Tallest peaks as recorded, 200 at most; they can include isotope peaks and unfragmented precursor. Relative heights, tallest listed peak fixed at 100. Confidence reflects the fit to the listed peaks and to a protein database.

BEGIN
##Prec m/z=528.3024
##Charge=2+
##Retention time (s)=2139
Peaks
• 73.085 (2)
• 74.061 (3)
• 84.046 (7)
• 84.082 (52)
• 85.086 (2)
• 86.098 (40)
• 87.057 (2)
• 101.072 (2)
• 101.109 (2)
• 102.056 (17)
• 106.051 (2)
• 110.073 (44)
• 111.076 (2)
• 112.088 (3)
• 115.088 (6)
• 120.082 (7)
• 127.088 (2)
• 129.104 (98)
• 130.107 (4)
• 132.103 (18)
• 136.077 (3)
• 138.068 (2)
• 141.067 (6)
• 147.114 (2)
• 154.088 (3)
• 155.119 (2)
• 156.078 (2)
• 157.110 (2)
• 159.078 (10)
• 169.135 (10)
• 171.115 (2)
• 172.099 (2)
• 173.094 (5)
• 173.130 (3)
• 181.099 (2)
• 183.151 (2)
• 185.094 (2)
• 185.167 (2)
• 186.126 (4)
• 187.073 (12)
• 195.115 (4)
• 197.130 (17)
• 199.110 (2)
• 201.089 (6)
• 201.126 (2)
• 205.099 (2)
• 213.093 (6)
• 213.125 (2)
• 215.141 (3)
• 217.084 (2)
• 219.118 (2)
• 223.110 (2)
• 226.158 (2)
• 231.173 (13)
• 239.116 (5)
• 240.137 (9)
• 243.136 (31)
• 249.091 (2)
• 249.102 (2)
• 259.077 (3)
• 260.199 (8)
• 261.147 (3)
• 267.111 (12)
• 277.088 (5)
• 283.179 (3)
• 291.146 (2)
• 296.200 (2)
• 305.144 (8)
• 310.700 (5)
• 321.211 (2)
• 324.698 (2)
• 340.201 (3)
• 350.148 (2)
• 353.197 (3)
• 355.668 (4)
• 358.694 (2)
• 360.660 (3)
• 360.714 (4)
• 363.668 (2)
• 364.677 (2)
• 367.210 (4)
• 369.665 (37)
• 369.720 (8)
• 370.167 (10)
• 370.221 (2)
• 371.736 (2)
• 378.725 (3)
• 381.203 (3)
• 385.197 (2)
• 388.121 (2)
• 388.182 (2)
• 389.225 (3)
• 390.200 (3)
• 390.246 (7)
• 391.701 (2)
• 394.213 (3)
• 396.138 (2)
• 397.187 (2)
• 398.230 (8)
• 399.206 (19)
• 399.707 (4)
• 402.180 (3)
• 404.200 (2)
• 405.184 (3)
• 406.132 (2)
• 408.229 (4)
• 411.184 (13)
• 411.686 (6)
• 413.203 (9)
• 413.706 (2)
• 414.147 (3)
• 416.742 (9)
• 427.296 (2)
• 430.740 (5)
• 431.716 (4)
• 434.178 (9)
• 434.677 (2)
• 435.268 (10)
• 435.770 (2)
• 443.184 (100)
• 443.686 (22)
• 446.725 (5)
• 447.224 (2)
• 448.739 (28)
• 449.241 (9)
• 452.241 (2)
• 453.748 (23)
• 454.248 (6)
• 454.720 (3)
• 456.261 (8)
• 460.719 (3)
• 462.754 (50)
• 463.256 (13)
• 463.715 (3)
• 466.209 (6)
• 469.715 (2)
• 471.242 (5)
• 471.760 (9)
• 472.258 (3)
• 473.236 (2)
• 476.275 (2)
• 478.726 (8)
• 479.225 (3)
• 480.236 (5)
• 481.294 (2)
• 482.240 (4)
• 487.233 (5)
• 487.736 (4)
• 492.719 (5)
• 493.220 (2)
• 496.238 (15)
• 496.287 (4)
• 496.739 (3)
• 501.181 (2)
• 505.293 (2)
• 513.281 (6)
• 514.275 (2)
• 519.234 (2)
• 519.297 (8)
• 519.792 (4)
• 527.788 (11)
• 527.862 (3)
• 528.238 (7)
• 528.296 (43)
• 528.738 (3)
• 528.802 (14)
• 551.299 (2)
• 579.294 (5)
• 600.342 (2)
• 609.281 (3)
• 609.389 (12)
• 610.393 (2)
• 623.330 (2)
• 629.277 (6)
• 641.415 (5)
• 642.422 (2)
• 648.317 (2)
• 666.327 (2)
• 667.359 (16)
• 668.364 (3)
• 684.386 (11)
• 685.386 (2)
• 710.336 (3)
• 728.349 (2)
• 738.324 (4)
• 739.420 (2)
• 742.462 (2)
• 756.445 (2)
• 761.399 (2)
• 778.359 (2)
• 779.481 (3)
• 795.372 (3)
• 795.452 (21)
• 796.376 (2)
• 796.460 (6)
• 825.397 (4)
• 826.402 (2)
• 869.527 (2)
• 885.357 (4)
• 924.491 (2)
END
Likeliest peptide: GELRGPGKEL
Est. probability: 99%
Next best: none close
Modified residues: none
Elemental formula: C45H78N14O15
Theoretical neutral mass: 1054.5771 Da
Error: +12.4 ppm
From protein: MRN complex-interacting protein (MRNIP, Q6NTE8)
Protein positions: 206-215
Taxon: Homo sapiens
Observed mass: 1054.590 Da
Assignments:
  84.046 imm E-H2O
  84.082 imm K-NH3
  85.086 imm K-NH3 iso1
  86.098 imm L/I
  101.109 imm K
  102.056 imm E
  112.088 imm R-NH3
  132.103 y1
  159.078 a2
  187.073 b2
  243.136 y2-H2O
  261.147 y2
  283.179 int. PGK
  340.201 int. GPGK
  369.720 y7-H2O^2
  370.221 y7-H2O^2 iso1
  378.725 y7^2
  389.225 b8-H2O^2
  398.230 b8^2
  435.268 y8^2
  435.770 y8^2 iso1
  453.748 b9-H2O^2
  454.248 b9-H2O^2 iso1
  456.261 b4
  462.754 b9^2
  463.256 b9^2 iso1
  513.281 b5
  519.297 precursor-H2O^2
  519.792 precursor-NH3^2
  528.296 precursor^2
  528.802 precursor^2 iso1
  600.342 y6
  667.359 b7
  668.364 b7 iso1
  739.420 y7-NH3
  756.445 y7
  795.452 b8
  796.460 b8 iso1
  869.527 y8
  924.491 b9
Likely co-fragmented peptide: HEAQLSEKI, charge 2, m/z 527.79; its peaks: y2 260.199, b2 267.111, b4 466.209, y4 476.275, b5 579.294, b6 666.327, b7 795.372

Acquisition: This one is from Homo sapiens. Conditions of this sample: strain: HAP1; material: cultured cells; extract: HLA class I immunopeptides (W6/32 immunoprecipitation). Prep note: protease digestion skipped. MS/MS on Q Exactive HF, fragmentation by HCD.